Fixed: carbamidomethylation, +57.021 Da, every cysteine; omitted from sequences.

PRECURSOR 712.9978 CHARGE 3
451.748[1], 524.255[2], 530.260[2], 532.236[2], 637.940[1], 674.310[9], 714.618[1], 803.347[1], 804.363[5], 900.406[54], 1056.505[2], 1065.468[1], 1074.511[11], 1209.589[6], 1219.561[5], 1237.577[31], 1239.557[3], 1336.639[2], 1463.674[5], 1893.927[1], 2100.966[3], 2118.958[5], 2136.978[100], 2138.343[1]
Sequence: EDITHTYK[hydroxyisobutyryl]YPEGSPEER
Probability correct: 0.30
Competing matches: n/a
Neutral mass: 2135.972 Da
Fragment ions: 530.260 is y4, 674.310 is y6 +GS, 803.347 is y7 +E, 900.406 is y8 +P, 532.236 is y9^2 +Y, 1074.511 is b8, 1237.577 is b9 +Y, 1463.674 is b11 +PE, 804.363 is b13^2 +GS, 1056.505 is b8-H2O, 1219.561 is b9-H2O, 2136.978 is parent

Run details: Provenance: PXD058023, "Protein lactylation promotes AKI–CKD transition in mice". Sample species: Mus musculus. Experimental condition: material: kidney. Protein cleavage by trypsin. Instrument for these spectra: timsTOF Pro. Charge deconvolution was applied to those fragments whose charge was readable.